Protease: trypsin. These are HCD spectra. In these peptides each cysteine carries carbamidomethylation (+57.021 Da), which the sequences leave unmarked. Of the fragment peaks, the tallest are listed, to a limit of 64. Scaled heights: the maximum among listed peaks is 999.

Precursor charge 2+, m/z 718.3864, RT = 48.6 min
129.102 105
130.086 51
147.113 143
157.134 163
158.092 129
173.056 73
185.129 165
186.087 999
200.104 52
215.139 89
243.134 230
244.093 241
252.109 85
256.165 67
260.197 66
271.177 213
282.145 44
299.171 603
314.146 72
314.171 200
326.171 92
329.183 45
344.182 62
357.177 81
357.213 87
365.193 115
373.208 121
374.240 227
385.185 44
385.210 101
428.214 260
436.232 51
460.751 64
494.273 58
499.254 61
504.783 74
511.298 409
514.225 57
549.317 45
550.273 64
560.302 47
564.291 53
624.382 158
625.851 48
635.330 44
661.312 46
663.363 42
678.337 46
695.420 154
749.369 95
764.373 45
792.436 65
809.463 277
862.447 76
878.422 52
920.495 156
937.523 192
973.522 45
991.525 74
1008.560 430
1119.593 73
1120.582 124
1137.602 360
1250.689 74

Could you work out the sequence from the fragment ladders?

From precursor m/z 718.3864 and charge 2+, the neutral mass comes to 1434.758 Da.

Start at 19.018 (water plus a proton) and follow the y series from the C-terminus:
y1 147.113: +128.095 = K
y2 260.197: +113.084 = L/I
y3 374.240: +114.043 = N
y4 511.298: +137.058 = H
y5 624.382: +113.084 = L/I
y6 695.420: +71.038 = A
y7 809.463: +114.043 = N
y8 937.523: +128.060 = Q
y9 1008.560: +71.037 = A
y10 1137.602: +129.042 = E
y11 1250.689: +113.087 = L/I
From: last y ion; to: whole peptide (MH+); difference: 185.08 = tentatively A + N, or G + Q, order unknown

b ions, from the N-terminus, starting at a proton (1.007):
b2 186.087: +185.080 = tentatively A + N, or G + Q, order unknown
b3 299.171: +113.084 = L/I
b4 428.214: +129.043 = E
b5 499.254: +71.040 = A

These singly charged ions give only part of the sequence: {185.080}LEAQNALHNLK. Leu and Ile weigh the same, so both are written L.

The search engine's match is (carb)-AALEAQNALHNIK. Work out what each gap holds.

(carb)-AA accounts for the 185.080 gap (calc. 185.080).
The peptide's calculated mass is 1434.758 Da.

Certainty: 0.99
What each peak is: 129.10 (y1-H2O+), 130.09 (y1-NH3+), 147.11 (y1+), 157.13 (internal AL-CO), 158.09 (a2+), 185.13 (internal AL), 186.09 (b2+), 200.10 (internal AQ), 215.14 (internal LE-CO), 243.13 (internal LE), 252.11 (internal HN), 260.20 (y2+), 271.18 (a3+), 299.17 (b3+), 314.15 (internal AQN), 314.17 (internal ALE), 357.21 (y3-NH3+), 365.19 (internal LHN), 374.24 (y3+), 385.19 (internal AQNA), 385.21 (internal ALEA), 428.21 (b4+), 436.23 (internal NALH), 460.75 (y8-NH3++), 494.27 (y4-NH3+), 499.25 (b5+), 504.78 (y9++), 511.30 (y4+), 560.30 (y10-H2O++), 624.38 (y5+), 625.85 (y11++), 695.42 (y6+), 792.44 (y7-NH3+), 809.46 (y7+), 920.50 (y8-NH3+), 937.52 (y8+), 991.53 (y9-NH3+), 1008.56 (y9+), 1119.59 (y10-H2O+), 1120.58 (y10-NH3+), 1137.60 (y10+), 1250.69 (y11+)